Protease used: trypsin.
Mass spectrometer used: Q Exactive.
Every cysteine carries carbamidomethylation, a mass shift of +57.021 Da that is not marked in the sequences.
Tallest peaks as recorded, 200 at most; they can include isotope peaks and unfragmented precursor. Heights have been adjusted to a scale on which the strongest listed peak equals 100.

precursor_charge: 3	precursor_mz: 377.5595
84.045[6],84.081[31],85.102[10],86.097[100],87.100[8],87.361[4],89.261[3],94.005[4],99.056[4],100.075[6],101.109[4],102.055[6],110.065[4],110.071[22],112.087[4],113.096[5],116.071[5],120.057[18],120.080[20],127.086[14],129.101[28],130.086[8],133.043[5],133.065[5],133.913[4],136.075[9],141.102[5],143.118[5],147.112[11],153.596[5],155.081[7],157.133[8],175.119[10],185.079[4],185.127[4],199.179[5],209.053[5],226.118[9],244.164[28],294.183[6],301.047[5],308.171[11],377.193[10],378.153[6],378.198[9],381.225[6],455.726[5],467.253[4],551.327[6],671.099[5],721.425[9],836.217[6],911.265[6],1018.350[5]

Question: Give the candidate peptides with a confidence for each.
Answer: LAGPAGIAVHPK
Reliability: very high

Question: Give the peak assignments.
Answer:
  84.081 imm(K-NH3)
  86.097 imm(L/I)
  87.100 imm(L/I) iso1
  110.071 imm(H)
  127.086 GP-CO internal
  129.101 y1-H2O
  130.086 y1-NH3
  147.112 y1
  155.081 GP internal
  157.133 a2
  185.127 b2
  226.118 AGP internal
  244.164 y2
  308.171 AVH internal
  381.225 y3
  467.253 b6
  551.327 y5
  721.425 y7

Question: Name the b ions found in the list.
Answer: b2 and b6.

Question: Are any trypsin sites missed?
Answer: There are none.